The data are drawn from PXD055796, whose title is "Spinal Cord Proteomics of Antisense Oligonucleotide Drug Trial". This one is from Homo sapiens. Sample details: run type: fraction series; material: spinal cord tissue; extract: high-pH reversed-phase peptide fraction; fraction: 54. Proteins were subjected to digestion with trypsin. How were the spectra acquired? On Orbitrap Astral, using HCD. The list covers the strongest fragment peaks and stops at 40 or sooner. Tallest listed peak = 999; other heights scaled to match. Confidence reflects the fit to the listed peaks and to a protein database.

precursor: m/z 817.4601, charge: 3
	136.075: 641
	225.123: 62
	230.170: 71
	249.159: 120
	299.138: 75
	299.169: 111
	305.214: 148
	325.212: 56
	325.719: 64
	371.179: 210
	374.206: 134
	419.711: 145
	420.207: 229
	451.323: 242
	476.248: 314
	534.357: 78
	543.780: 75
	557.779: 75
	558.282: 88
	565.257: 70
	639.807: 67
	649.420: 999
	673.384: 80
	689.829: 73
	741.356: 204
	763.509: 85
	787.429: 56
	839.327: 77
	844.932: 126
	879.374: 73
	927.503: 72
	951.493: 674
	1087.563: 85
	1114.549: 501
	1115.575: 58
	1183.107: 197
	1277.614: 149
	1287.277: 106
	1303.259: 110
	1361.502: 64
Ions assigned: y(3) (649.420), b(5) (951.493), Imm-Y (136.075), b(6) (1114.549), y(1) (451.323), b(3) (741.356), b(7) (1277.614), tag ion (305.214), internal PLY (374.206), internal LNA (299.169), y(2)-H2O (534.357), y(3)^2 (325.212)
First choice: [TMTpro]-EFC[Carbamidomethyl]PLYYLLNAIPTK[TMTpro] (prob. 90%)
PTMs: a TMTpro tag on the N-terminus, carbamidomethylation on C3 and a TMTpro tag on K15
Formula: C104[13C]14H182N20[15N]4O29S
Precursor mass error: +0.3 ppm
Matched intensity: 57%
Backbone bonds with an ion: 6 of 14
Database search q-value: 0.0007
Protein match: Tectonin beta-propeller repeat-containing protein 2 (TECPR2, O15040)
Location: 12-26
Species: Homo sapiens
Order not fixed by the main ion series: E1-C3, P4-L5, L8-I12, P13-T14